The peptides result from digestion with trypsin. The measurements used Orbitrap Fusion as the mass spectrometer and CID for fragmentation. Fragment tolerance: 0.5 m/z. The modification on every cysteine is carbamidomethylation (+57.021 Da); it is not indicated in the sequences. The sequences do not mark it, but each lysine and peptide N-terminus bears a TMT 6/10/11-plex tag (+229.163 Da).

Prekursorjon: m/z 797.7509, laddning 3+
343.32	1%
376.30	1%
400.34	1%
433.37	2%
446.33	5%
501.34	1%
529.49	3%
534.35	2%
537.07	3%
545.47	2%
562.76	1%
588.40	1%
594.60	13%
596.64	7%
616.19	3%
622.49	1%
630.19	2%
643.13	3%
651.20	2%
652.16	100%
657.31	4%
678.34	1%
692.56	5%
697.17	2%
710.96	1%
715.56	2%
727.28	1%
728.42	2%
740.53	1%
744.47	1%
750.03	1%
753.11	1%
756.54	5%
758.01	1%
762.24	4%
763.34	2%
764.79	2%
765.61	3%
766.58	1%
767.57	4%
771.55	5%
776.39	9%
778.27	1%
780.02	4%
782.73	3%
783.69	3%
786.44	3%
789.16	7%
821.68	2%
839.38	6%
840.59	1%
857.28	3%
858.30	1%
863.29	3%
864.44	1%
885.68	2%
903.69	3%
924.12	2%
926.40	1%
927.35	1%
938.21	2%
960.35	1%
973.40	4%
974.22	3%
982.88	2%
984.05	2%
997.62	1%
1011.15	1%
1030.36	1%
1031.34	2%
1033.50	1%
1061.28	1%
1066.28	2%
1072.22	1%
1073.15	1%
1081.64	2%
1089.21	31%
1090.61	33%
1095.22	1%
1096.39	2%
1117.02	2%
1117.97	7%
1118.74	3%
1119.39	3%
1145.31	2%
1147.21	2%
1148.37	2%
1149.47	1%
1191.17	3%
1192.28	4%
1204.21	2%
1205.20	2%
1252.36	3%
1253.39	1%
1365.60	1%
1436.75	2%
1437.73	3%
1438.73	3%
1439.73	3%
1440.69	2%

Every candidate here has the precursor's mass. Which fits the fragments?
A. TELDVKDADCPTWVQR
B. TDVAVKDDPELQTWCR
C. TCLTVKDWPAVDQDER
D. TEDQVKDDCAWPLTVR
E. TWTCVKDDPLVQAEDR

Answer: B (TDVAVKDDPELQTWCR). b and y ions with a match: 5 for A, 20 for B, 3 for C, 5 for D and 5 for E.

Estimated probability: 99%
What each peak is: {"b8^2": 652.16, "y8": 1089.21, "b7^2": 594.60, "b2": 446.33, "y6": 863.29, "y13^2": 924.12, "b11^2": 821.68, "b12^2": 885.68, "y6 M+1": 864.44}